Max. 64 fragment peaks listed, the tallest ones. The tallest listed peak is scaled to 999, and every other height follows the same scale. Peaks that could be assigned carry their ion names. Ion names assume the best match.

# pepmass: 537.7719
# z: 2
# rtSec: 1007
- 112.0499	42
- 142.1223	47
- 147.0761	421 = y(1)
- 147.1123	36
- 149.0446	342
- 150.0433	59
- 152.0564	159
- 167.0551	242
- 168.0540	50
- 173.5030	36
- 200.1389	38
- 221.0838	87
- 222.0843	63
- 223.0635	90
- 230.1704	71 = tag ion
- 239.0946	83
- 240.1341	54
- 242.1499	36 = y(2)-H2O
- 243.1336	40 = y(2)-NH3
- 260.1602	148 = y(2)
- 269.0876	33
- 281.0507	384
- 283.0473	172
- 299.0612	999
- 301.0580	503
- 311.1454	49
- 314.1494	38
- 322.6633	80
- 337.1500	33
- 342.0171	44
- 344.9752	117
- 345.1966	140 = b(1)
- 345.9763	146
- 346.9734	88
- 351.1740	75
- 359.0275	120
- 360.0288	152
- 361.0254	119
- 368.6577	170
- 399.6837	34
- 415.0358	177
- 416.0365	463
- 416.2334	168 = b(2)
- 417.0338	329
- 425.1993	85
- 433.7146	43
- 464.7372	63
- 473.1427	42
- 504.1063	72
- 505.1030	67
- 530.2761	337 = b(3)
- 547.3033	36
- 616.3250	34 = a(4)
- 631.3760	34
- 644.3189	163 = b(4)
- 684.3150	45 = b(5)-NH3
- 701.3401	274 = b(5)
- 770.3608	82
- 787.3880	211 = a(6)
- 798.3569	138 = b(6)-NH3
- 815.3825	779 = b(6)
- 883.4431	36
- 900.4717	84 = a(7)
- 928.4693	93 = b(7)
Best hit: (+229.16)-DANNGNLQ
How sure: confident
Next best: none
Chemical formula: C40[13C]4H72N13[15N]O17
Monoisotopic mass: 1073.5304 Da
Intensity explained: 34%
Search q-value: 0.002
Protein match: Lupus La protein (SSB, P05455)
Protein positions: 288-295
Precursor neutral mass: 1073.529 Da
Peptide ends: one end was not made by the enzyme

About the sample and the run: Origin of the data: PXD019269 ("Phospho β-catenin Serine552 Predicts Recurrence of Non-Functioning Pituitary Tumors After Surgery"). The sample material stems from Homo sapiens. The sample: material: pituitary tumour tissue; clinical group: non-functioning pituitary tumour; extract: TiO2 phosphopeptide enrichment; tmt channels: non-invasive/non-recurrent (126), invasive (127, 129), recurrent (130); fraction: bRPLC fraction 3. Digest: trypsin. MS instrument: LTQ Orbitrap | fragmentation: HCD.